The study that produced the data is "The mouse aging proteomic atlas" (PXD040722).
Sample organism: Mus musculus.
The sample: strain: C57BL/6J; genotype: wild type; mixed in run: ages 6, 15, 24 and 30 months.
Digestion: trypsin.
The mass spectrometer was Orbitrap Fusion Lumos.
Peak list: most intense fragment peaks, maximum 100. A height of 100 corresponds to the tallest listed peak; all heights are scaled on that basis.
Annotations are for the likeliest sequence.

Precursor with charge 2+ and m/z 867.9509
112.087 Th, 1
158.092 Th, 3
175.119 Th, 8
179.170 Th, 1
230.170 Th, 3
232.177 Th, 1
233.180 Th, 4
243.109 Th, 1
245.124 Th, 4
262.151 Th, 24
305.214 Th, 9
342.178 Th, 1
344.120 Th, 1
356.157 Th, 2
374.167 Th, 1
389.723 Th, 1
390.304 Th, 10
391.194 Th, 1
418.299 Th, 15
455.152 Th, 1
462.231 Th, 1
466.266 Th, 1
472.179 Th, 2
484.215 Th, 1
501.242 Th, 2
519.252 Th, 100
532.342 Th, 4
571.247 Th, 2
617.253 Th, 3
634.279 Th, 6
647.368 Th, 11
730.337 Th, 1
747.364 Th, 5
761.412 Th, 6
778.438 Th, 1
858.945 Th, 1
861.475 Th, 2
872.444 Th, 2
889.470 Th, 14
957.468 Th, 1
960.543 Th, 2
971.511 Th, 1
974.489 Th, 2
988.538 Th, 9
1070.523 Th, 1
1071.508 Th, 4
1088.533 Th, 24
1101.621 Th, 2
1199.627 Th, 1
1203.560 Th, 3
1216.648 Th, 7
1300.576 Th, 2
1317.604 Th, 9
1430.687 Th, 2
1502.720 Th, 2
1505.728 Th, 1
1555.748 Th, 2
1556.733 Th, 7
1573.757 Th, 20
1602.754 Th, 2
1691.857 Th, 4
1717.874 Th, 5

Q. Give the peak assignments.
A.
ion	m/z
imm R-NH3	112.087
y1-NH3	158.092
y1	175.119
y2-NH3	245.124
y2	262.151
cleaved tag	305.214
y3-NH3	374.167
y3	391.194
y4	462.231
y5-H2O	501.242
y5	519.252
y6-NH3	617.253
y6	634.279
y7-NH3	730.337
y7	747.364
p-H2O²⁺	858.945
b9-NH3	1199.627

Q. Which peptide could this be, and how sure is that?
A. (tmtpro)-PQASSRGLDGAESR [0.90]

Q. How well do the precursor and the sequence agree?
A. The deviation from the calculated m/z of 867.9563 is -6.3 ppm.

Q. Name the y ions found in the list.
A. y1, y2, y3, y4, y5, y6 and y7.